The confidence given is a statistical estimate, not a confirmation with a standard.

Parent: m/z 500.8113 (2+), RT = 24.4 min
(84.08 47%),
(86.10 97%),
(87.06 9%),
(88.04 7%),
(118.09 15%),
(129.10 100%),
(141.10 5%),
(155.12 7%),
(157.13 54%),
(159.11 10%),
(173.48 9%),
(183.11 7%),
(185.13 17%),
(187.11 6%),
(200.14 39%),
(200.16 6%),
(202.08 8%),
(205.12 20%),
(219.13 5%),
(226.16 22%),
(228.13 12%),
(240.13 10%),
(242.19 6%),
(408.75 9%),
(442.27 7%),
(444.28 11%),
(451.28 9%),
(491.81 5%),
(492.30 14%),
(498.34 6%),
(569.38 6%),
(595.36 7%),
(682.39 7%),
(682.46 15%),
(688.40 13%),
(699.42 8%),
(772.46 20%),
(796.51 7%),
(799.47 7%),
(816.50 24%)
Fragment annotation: 118.09 [y1]; 205.12 [y2]; 688.40 [y6]; 816.50 [y7]; 408.75 [y7++]; 185.13 [b2]; 569.38 [b5]; 682.46 [b6]; 796.51 [b7]; 442.27 [b8++]; 187.11 [y2-H2O]; 799.47 [y7-NH3]; 157.13 [a2]; 491.81 [precursor-H2O++]; 492.30 [precursor-NH3++]; 200.14 [int IN-CO]; 202.08 [int NS]; 228.13 [int IN]; 242.19 [int LK]; 498.34 [int LKKQ]; 84.08 [imm K-NH3]; 86.10 [imm L/I]; 87.06 [imm N]
Putative peptide: ALKKQINSV
Conf.: 0.99
Mods: none; Elemental formula: C44H81N13O13; Error: +0.4 ppm; Matched intensity: 64%; Bond coverage: 6 of 8; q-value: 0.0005; Protein match: R3H domain-containing protein 1 (R3HDM1, Q15032); Precursor neutral mass: 999.608 Da

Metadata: The sample was sourced from Homo sapiens. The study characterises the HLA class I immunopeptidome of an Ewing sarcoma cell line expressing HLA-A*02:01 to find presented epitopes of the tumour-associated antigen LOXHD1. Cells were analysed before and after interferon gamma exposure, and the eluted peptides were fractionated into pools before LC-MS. Was there a digestion step? No, the peptides were measured without protease treatment. Instrument and fragmentation method: Orbitrap Fusion, HCD.